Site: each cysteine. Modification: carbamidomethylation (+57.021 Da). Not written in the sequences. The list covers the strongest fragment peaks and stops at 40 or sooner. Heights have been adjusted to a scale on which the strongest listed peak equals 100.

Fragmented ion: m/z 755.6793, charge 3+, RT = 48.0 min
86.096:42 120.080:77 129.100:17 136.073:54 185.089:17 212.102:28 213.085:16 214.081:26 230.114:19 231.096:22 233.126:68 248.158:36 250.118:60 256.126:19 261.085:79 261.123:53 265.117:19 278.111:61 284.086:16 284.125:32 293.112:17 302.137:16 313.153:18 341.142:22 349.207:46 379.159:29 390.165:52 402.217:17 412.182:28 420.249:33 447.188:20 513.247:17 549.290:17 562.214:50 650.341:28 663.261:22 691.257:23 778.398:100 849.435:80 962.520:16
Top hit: NYTPYEGDESFLAGATEATTK, very high
Mods: none; Mass error: +1.8 ppm; Bond coverage: 10 of 20; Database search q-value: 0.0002
Fragment annotation: imm L/I at 86.096; imm F at 120.080; y(1)-H2O at 129.100; internal-GAT-H2O at 212.102; internal-TE-H2O at 213.085; internal-GAT at 230.114; internal-TE at 231.096; internal-PY-CO at 233.126; y(2) at 248.158; a(2) at 250.118; b(2)-NH3 at 261.085; internal-PY at 261.123; internal-YT at 265.117; b(2) at 278.111; internal-ATE-H2O at 284.125; internal-YE at 293.112; internal-ATE at 302.137; y(3) at 349.207; b(3) at 379.159; internal-PYE at 390.165; y(4) at 420.249; internal-PYEG at 447.188; y(5) at 549.290; internal-PYEGD at 562.214; y(6) at 650.341; internal-PYEGDE at 691.257; y(8) at 778.398; y(9) at 849.435; y(10) at 962.520

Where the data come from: Phosphoproteomic-style LC-MS/MS runs of what is probably Klebsiella pneumoniae, with peptides enriched by hydroxy acid-modified metal oxide chromatography (HAMMOC). Runs include enriched samples, a precipitate fraction and a magA-labelled sample set, each in duplicate. Digest: trypsin.